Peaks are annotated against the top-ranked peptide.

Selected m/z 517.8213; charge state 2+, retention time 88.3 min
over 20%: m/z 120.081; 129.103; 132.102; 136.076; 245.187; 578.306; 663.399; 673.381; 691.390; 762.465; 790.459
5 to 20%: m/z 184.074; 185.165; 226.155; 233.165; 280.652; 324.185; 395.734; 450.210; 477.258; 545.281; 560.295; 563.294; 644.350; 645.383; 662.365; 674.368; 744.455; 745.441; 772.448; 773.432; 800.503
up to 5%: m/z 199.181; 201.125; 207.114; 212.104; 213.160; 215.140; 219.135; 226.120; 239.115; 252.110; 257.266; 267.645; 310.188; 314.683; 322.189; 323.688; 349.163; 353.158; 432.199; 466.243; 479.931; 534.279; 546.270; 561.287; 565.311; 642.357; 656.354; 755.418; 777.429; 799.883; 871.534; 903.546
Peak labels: 691.390 [b6]; 790.459 [b7]; 578.306 [b5]; 663.399 [a6]; 673.381 [b6-H2O]; 762.465 [a7]; 245.187 [y2]; 132.102 [y1]; 772.448 [b7-H2O]; 477.258 [b4]; 395.734 [b7²⁺]; 563.294 [int. PNHTL]; 560.295 [b5-H2O]; 185.165 [int. LV-CO]; 280.652 [b5-H2O²⁺]; 662.365 [int. PNHTLV]; 773.432 [b7-NH3]; 450.210 [int. PNHT]; 674.368 [b6-NH3]; 226.155 [b2]; 213.160 [int. LV]; 215.140 [int. TL]; 903.546 [b8]; 252.110 [int. NH]; 349.163 [int. PNH]; 212.104 [int. PN]; 466.243 [int. NHTL]; 239.115 [int. HT]; 353.158 [int. NHT]; 322.189 [b3-H2O]
Proposed peptides:
1) KPNHTLVLL | confident
Modified residues: none; Molecular formula: C48H83N13O12; Mass error: -0.4 ppm; Intensity explained: 68%; Bonds covered: 6 of 8; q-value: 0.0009; Observed mass: 1033.628 Da; Residues the ladder does not order: K1-P2, N3-H4

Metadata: This sample is of Homo sapiens origin. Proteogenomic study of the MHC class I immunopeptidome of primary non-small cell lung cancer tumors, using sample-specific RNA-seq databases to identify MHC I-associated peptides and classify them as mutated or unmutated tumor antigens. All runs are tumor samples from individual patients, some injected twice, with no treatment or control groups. Conditions of this sample: material: lung tumor tissue; clinical group: non-small cell lung carcinoma; extract: MHC class I immunoprecipitation (W6/32), eluted peptides. Proteolytic digestion was not part of the sample preparation. Measured on orbitrap.